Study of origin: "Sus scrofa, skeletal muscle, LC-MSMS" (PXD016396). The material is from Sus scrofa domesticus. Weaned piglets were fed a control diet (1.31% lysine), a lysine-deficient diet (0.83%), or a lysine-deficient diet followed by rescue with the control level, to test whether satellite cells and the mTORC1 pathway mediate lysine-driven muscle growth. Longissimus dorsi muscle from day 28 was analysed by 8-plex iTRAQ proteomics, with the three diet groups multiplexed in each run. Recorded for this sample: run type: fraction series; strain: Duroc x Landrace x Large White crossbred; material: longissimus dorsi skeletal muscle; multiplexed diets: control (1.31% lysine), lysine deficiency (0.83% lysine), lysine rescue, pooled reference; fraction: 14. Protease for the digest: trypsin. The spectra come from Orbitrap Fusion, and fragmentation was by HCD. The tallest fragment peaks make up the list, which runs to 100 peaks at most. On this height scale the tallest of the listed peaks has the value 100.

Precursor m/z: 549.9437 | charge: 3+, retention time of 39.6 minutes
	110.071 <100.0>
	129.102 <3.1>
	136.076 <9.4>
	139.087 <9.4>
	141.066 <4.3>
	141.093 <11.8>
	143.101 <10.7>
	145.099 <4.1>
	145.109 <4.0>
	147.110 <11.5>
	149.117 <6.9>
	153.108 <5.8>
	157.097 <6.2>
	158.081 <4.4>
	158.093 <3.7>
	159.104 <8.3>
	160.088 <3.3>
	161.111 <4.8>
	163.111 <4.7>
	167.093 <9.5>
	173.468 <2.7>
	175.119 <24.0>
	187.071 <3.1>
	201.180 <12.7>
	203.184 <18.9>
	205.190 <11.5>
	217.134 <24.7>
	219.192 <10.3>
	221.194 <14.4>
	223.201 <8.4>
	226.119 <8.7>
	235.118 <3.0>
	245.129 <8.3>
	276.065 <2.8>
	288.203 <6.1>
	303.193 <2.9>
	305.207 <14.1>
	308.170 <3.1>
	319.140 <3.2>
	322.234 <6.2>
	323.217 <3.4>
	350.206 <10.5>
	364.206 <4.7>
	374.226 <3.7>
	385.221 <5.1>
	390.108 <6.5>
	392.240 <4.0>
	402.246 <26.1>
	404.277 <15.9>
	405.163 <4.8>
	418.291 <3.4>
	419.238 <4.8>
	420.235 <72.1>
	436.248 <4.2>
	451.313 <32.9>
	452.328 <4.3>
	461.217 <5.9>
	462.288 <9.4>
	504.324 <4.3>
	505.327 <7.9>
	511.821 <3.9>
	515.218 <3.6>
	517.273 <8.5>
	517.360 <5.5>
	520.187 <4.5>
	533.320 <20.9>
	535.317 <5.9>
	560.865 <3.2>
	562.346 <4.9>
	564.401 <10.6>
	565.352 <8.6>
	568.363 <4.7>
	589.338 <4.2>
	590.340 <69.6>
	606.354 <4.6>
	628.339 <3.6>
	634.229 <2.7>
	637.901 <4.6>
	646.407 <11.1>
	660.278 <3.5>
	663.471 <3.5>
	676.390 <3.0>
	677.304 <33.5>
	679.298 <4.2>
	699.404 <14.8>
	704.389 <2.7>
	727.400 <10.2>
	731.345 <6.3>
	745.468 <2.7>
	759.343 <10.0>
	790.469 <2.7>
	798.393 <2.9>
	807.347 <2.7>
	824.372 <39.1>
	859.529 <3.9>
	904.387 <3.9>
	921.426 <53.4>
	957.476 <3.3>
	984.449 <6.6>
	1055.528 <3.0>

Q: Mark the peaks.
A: 175.119 -> y1+ +R, 288.203 -> y2+ +L, 402.246 -> y3+ +N, 517.273 -> y4+ +D, 677.304 -> y5+ +C(cam), 824.372 -> y6+ +F, 921.426 -> y7+ +P, 461.217 -> y7++, 420.235 -> b1+ +(itraq8)-D, 533.320 -> b2+ +L, 590.340 -> b3+ +G, 727.400 -> b4+ +H, 364.206 -> b4++, 158.093 -> y1-NH3+, 385.221 -> y3-NH3+, 660.278 -> y5-NH3+, 807.347 -> y6-NH3+, 392.240 -> a1+, 505.327 -> a2+, 562.346 -> a3+, 217.134 -> int. PF-CO, 235.118 -> int. HP, 245.129 -> int. PF, 276.065 -> int. C(cam)D, 308.170 -> int. LGH, 390.108 -> int. C(cam)DN, 520.187 -> int. PFC(cam)D, 634.229 -> int. PFC(cam)DN, 110.071 -> immonium H

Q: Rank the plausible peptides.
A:
  (itraq8)-DLGHPFC(cam)DNLR | very strong

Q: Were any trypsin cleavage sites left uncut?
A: The peptide contains none.